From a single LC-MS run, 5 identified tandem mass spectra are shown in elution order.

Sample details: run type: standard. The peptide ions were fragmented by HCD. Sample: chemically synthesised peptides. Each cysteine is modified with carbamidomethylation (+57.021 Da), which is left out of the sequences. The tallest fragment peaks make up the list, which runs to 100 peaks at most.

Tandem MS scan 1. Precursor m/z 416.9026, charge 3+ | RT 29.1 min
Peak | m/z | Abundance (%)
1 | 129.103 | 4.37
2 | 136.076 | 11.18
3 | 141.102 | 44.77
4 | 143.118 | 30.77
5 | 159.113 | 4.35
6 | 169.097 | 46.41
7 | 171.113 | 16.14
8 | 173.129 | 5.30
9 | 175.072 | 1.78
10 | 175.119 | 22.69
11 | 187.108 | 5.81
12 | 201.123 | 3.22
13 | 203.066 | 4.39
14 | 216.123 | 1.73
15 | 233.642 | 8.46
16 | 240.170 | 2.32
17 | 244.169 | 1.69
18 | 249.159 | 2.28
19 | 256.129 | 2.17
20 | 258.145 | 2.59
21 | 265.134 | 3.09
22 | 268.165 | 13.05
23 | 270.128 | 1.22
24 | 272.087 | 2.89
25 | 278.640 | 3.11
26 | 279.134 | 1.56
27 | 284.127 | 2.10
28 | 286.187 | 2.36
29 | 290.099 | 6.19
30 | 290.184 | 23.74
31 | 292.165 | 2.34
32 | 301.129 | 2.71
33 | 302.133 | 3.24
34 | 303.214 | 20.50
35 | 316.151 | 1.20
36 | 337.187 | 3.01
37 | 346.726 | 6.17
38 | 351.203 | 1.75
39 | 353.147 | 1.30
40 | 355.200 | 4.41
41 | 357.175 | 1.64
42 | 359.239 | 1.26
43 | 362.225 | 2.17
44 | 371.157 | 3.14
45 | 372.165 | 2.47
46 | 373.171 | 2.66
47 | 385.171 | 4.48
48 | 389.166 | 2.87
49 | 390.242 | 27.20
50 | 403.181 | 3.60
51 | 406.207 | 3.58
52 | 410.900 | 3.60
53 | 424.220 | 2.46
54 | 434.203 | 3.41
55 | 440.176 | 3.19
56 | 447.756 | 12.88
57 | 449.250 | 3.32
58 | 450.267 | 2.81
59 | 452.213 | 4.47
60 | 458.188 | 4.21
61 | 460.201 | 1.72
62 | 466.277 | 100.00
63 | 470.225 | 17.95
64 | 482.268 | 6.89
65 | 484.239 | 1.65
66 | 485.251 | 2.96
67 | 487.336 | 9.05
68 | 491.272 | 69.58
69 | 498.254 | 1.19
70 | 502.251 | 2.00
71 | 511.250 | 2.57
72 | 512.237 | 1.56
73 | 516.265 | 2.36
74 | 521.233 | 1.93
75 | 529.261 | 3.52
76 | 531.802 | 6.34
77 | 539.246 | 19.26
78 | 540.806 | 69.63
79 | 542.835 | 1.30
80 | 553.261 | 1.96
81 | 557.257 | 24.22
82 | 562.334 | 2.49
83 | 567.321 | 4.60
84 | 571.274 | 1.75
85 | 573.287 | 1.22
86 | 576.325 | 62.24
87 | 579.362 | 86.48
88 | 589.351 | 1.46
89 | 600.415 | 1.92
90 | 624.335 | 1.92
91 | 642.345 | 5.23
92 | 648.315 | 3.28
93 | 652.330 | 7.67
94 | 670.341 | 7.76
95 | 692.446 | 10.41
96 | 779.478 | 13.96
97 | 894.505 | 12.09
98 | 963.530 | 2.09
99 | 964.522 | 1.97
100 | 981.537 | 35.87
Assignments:
mz,ion
175.119,y1
303.214,y2
466.277,y3
233.642,y3++
579.362,y4
290.184,y4++
692.446,y5
346.726,y5++
779.478,y6
390.242,y6++
894.505,y7
447.756,y7++
981.537,y8
491.272,y8++
540.806,y9++
576.325,y10++
169.097,b2
268.165,b3
355.200,b4
470.225,b5
557.257,b6
670.341,b7
286.187,y2-NH3
449.250,y3-NH3
562.334,y4-NH3
963.530,y8-H2O
482.268,y8-H2O++
531.802,y9-H2O++
567.321,y10-H2O++
337.187,b4-H2O
452.213,b5-H2O
539.246,b6-H2O
652.330,b7-H2O
141.102,a2
240.170,a3
529.261,a6
642.345,a7
410.900,precursor-H2O+++
143.118,internal-AV-CO
159.113,internal-VS-CO
171.113,internal-AV
173.129,internal-SL-CO
175.072,internal-SD-CO
187.108,internal-VS
201.123,internal-SL
203.066,internal-SD
258.145,internal-AVS
272.087,internal-SDS-H2O
290.099,internal-SDS
292.165,internal-YK
302.133,internal-VSD
316.151,internal-DSL
373.171,internal-AVSD
389.166,internal-VSDS
403.181,internal-SDSL
136.076,immonium Y
Likeliest peptide: PAVSDSLLYKR (prob. 99%)
Calculated monoisotopic mass: 1247.6874 Da; Neutral mass: 1247.686 Da

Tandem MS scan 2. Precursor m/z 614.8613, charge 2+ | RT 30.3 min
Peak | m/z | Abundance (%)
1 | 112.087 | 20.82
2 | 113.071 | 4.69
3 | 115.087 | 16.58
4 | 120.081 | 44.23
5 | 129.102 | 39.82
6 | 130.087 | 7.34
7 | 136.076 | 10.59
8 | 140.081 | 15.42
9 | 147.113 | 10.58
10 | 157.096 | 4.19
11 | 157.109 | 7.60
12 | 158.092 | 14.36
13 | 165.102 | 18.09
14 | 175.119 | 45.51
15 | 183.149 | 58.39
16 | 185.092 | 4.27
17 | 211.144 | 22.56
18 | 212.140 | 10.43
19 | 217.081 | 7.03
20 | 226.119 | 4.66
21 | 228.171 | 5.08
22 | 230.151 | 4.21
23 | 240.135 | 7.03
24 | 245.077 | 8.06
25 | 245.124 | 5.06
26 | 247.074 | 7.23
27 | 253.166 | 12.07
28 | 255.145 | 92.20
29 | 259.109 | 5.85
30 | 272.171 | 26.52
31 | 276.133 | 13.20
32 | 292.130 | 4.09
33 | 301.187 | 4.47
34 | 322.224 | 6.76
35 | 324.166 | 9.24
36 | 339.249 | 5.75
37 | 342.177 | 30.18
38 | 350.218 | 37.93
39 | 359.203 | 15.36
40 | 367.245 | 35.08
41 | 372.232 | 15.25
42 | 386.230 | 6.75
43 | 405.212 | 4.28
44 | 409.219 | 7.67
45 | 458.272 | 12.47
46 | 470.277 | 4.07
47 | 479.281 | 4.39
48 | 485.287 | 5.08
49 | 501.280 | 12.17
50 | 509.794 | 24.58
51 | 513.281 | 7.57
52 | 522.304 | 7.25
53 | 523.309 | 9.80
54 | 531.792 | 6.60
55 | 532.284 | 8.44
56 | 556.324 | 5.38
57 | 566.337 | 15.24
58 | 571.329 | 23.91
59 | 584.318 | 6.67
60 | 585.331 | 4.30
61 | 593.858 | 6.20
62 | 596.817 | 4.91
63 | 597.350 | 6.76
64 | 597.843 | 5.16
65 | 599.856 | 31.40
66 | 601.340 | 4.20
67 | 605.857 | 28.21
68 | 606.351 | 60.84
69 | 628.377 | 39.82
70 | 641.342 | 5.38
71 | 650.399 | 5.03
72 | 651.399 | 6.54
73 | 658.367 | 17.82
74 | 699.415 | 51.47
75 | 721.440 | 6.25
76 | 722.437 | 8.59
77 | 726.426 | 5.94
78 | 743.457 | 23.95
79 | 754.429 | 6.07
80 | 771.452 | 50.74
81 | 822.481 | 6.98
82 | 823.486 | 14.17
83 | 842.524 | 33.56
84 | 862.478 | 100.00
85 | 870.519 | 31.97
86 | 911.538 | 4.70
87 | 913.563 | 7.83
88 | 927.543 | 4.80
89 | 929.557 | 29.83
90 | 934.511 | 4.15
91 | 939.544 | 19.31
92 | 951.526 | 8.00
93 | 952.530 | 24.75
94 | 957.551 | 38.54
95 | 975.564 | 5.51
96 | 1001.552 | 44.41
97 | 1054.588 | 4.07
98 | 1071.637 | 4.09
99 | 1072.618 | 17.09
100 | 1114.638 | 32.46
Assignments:
mz,ion
175.119,y1
272.171,y2
359.203,y3
458.272,y4
628.377,y6
699.415,y7
862.478,y8
509.794,y9++
566.337,y10++
211.144,b2
367.245,b3
601.340,b5
658.367,b6
771.452,b7
386.230,b7++
870.519,b8
957.551,b9
479.281,b9++
157.109,y1-H2O
158.092,y1-NH3
255.145,y2-NH3
342.177,y3-NH3
1001.552,y9-NH3
501.280,y9-NH3++
1114.638,y10-NH3
350.218,b3-NH3
513.281,b4-NH3
584.318,b5-NH3
641.342,b6-NH3
754.429,b7-NH3
939.544,b9-H2O
470.277,b9-H2O++
183.149,a2
339.249,a3
743.457,a7
842.524,a8
929.557,a9
605.857,precursor-H2O++
606.351,precursor-NH3++
157.096,internal-SP-CO
185.092,internal-SP
292.130,internal-YAG
405.212,internal-YAGL
112.087,immonium R-NH3
136.076,immonium Y
Likeliest peptide: PLRYAGLVSPR (prob. 99%)
Calculated monoisotopic mass: 1227.7088 Da; Neutral mass: 1227.708 Da

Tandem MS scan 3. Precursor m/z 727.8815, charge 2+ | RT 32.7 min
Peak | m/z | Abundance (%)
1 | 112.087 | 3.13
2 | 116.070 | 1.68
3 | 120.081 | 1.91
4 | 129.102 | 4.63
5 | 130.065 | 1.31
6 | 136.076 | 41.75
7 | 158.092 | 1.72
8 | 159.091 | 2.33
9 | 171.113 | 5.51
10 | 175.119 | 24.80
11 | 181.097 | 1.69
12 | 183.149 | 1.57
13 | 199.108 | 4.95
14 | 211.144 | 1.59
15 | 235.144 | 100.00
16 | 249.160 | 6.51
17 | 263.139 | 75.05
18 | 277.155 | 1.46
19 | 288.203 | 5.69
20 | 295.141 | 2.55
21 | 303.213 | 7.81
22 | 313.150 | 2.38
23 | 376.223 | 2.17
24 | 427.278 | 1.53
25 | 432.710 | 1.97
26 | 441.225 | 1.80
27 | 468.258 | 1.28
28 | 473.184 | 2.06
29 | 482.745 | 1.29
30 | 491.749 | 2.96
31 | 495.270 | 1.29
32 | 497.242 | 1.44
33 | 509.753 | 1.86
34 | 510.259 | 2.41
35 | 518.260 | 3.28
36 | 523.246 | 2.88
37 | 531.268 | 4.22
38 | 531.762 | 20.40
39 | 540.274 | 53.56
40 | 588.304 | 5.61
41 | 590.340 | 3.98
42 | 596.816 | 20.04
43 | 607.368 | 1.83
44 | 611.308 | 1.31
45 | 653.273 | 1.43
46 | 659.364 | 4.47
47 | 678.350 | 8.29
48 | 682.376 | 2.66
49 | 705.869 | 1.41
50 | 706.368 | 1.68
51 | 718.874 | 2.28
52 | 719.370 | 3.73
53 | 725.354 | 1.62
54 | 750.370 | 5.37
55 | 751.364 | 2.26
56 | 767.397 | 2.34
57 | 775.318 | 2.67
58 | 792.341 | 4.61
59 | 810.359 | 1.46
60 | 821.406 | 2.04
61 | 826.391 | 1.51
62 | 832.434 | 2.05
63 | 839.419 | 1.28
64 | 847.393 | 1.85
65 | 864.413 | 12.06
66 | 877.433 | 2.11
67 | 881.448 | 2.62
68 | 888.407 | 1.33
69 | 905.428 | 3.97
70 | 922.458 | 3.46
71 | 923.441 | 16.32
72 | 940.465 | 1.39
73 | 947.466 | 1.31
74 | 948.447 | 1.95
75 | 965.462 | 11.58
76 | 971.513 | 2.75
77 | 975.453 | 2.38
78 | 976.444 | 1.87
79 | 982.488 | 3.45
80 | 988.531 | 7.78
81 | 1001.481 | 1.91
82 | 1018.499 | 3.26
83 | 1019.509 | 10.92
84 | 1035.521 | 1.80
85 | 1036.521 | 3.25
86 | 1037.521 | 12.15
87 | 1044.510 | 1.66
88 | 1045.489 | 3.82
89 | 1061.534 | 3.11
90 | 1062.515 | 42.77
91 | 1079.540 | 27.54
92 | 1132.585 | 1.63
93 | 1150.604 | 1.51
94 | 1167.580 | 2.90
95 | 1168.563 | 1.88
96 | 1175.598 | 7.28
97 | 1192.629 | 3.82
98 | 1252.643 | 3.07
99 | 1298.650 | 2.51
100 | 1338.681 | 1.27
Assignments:
mz,ion
175.119,y1
288.203,y2
607.368,y4
767.397,y5
881.448,y6
441.225,y6++
982.488,y7
491.749,y7++
1079.540,y8
540.274,y8++
1192.629,y9
596.816,y9++
678.350,y10++
263.139,b2
376.223,b3
158.092,y1-NH3
427.278,y3-NH3
590.340,y4-NH3
750.370,y5-NH3
864.413,y6-NH3
432.710,y6-NH3++
965.462,y7-NH3
482.745,y7-H2O++
1061.534,y8-H2O
1062.515,y8-NH3
531.268,y8-H2O++
531.762,y8-NH3++
1175.598,y9-NH3
588.304,y9-NH3++
235.144,a2
718.874,precursor-H2O++
719.370,precursor-NH3++
171.113,internal-PT-CO
181.097,internal-PT-H2O
183.149,internal-LP-CO
199.108,internal-PT
211.144,internal-LP
249.160,internal-YL-CO
277.155,internal-YL
295.141,internal-PTN-H2O
313.150,internal-PTN
473.184,internal-PTNC
792.341,internal-PTNCYR
112.087,immonium R-NH3
136.076,immonium Y
Likeliest peptide: VYLPTNCYRLR (prob. 99%)
Calculated monoisotopic mass: 1453.7500 Da; Neutral mass: 1453.748 Da

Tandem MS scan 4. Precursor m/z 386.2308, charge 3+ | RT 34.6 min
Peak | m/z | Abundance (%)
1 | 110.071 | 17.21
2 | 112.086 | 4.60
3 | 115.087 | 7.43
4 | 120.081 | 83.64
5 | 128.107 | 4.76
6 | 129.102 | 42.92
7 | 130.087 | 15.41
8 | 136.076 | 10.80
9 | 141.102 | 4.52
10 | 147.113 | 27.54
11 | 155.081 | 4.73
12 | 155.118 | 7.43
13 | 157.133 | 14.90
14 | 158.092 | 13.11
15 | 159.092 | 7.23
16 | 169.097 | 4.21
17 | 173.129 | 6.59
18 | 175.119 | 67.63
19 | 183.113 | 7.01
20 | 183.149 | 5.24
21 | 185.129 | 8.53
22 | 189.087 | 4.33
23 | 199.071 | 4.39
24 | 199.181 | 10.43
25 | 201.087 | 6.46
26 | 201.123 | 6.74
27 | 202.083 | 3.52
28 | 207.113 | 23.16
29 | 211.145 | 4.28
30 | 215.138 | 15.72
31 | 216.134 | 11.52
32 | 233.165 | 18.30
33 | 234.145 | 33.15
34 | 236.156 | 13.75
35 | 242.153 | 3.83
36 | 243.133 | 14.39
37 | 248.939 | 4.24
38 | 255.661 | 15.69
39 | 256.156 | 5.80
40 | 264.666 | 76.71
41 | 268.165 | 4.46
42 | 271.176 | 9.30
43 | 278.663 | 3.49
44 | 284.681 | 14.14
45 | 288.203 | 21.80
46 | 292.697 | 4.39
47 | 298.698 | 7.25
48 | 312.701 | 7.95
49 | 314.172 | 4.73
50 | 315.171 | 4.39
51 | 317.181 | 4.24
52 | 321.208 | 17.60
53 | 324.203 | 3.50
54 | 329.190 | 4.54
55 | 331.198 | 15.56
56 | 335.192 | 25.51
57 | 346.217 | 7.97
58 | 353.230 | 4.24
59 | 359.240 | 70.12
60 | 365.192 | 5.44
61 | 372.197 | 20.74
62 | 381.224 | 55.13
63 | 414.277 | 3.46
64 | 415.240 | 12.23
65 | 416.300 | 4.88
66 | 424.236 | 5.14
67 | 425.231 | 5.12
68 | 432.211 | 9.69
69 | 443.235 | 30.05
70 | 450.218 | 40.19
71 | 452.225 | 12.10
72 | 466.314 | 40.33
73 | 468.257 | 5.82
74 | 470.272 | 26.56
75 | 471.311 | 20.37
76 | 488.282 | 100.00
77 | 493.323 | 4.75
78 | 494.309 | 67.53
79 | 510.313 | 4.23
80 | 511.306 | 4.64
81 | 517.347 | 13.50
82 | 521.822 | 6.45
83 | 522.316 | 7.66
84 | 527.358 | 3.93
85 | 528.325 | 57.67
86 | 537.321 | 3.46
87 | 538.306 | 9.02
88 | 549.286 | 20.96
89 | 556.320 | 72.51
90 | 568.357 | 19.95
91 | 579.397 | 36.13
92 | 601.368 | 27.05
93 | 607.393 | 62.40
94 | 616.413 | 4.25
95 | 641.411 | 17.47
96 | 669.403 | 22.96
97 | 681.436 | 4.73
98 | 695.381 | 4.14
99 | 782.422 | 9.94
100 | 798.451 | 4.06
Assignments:
mz,ion
175.119,y1
288.203,y2
359.240,y3
488.282,y4
601.368,y5
521.822,y9++
372.197,b4
443.235,b5
556.320,b6
278.663,b6++
669.403,b7
798.451,b8
158.092,y1-NH3
271.176,y2-NH3
470.272,y4-H2O
538.306,b6-H2O
415.240,a5
528.325,a6
641.411,a7
314.172,internal-LEA
329.190,internal-TRA
112.086,immonium R-NH3
Likeliest peptide: GGTRALLEAIR (prob. 99%)
Calculated monoisotopic mass: 1155.6724 Da; Neutral mass: 1155.671 Da

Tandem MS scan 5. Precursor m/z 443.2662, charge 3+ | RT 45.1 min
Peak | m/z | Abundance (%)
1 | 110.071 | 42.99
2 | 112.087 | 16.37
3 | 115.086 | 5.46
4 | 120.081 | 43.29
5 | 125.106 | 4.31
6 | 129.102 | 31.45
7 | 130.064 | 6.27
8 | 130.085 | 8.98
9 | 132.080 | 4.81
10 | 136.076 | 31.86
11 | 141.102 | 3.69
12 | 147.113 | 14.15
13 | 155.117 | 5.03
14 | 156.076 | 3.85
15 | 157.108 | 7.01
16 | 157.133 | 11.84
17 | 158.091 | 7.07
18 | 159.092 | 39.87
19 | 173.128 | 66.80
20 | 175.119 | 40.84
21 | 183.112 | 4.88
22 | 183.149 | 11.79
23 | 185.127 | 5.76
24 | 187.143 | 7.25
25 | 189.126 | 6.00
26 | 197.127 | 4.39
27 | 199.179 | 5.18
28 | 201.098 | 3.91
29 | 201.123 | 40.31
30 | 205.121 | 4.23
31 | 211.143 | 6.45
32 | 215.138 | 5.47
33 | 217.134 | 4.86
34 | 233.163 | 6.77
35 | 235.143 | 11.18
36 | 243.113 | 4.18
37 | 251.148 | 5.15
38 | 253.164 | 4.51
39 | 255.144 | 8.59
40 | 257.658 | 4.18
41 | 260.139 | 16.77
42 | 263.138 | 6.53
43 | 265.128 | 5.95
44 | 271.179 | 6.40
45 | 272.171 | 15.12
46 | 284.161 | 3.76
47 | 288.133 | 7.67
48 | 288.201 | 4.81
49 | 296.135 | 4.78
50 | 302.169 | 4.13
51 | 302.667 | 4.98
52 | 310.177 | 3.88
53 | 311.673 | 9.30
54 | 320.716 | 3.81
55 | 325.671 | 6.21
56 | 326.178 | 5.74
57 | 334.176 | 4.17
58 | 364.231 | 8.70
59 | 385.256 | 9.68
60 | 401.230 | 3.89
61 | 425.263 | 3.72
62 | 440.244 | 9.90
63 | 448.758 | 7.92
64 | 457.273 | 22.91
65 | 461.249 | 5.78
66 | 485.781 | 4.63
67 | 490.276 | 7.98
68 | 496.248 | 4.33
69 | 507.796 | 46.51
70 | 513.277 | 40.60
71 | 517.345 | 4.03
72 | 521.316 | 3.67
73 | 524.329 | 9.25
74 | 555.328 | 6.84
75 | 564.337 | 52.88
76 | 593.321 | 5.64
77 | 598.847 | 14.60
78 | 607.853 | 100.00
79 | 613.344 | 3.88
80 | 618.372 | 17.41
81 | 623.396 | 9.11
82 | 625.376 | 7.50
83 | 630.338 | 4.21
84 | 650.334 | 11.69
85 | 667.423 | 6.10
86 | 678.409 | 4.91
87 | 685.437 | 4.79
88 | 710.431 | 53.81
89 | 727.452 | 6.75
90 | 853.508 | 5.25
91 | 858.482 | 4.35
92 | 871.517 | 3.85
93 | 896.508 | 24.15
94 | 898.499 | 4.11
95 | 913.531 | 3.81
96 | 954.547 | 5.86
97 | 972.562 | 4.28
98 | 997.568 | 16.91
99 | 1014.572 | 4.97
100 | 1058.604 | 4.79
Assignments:
mz,ion
175.119,y1
272.171,y2
385.256,y3
271.179,y4++
320.716,y5++
727.452,y6
364.231,y6++
913.531,y7
457.273,y7++
1014.572,y8
507.796,y8++
564.337,y9++
607.853,y10++
201.123,b2
157.108,y1-H2O
158.091,y1-NH3
255.144,y2-NH3
524.329,y4-NH3
623.396,y5-NH3
710.431,y6-NH3
896.508,y7-NH3
448.758,y7-NH3++
997.568,y8-NH3
555.328,y9-H2O++
598.847,y10-H2O++
183.112,b2-H2O
173.128,a2
183.149,internal-LP-CO
187.143,internal-LT-CO
197.127,internal-LT-H2O
211.143,internal-LP
215.138,internal-LT
260.139,internal-TW-CO
284.161,internal-SLT-H2O
288.133,internal-TW
302.169,internal-SLT
112.087,immonium R-NH3
159.092,immonium W
Likeliest peptide: LSLTWSVRLPR (prob. 99%)
Calculated monoisotopic mass: 1326.7772 Da; Neutral mass: 1326.777 Da